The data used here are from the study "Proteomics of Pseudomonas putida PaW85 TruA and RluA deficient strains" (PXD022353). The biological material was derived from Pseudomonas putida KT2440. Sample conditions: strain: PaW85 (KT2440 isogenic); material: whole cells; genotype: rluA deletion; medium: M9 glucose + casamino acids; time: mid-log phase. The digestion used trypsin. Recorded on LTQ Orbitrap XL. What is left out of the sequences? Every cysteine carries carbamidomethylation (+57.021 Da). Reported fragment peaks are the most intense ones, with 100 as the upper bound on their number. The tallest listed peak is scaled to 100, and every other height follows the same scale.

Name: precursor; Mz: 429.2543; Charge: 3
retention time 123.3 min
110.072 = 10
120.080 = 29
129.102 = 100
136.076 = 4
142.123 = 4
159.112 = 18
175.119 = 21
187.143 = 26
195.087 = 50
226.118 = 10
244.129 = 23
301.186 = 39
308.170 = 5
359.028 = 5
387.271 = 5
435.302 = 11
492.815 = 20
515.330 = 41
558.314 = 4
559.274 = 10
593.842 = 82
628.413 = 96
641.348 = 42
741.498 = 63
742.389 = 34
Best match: VSDDKIIQLVR
Conf.: 50%
Other possibilities: VSDDKIIQIVR (prob. 50%)
The I/L forms fit the peaks equally well.
Assigned peaks, taking the likeliest candidate: 628.413 [y5+]; 593.842 [y10++]; 741.498 [y6+]; 515.330 [y4+]; 244.129 [int DK]; 175.119 [y1+]; 492.815 [y8++]; 159.112 [a2+]; 435.302 [y7++]; 387.271 [y3+]